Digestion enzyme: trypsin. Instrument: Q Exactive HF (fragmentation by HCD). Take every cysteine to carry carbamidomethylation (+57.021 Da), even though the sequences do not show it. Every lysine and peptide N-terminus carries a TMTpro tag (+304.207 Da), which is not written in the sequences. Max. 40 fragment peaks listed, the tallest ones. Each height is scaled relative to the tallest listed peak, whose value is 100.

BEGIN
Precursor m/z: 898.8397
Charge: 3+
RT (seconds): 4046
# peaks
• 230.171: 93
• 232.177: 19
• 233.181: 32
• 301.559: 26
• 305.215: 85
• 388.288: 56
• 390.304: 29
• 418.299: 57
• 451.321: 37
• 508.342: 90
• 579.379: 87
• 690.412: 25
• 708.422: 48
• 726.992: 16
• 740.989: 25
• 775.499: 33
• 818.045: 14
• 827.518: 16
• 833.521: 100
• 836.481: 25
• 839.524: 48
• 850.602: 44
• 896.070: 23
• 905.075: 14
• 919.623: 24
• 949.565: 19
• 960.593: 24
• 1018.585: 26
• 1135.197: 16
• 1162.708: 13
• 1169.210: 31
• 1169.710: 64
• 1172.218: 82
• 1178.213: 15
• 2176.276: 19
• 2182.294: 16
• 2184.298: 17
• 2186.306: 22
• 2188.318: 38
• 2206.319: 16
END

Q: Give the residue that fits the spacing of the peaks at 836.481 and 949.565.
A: The gap amounts to 113.084; the matching residue is leucine or isoleucine (L/I) at residue mass 113.084.

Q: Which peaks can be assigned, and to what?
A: 451.321 y1 +K, 508.342 y2 +G, 579.379 y3 +A, 708.422 y4 +E, 836.481 y5 +Q, 949.565 y6 +L, 418.299 b1 +L, 850.602 b2 +K, 690.412 y4-H2O, 1018.585 y7-H3PO4, 919.623 b3-H3PO4, 740.989 b5-H3PO4^2+, 390.304 a1, 305.215 intact tag

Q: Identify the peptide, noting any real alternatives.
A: LKS[Phospho]KES[Phospho]LQEAGK 0.99

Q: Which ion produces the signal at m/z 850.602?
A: Assignment for m/z 850.602: b2, i.e. the first 2 residues (LK), charge 1+.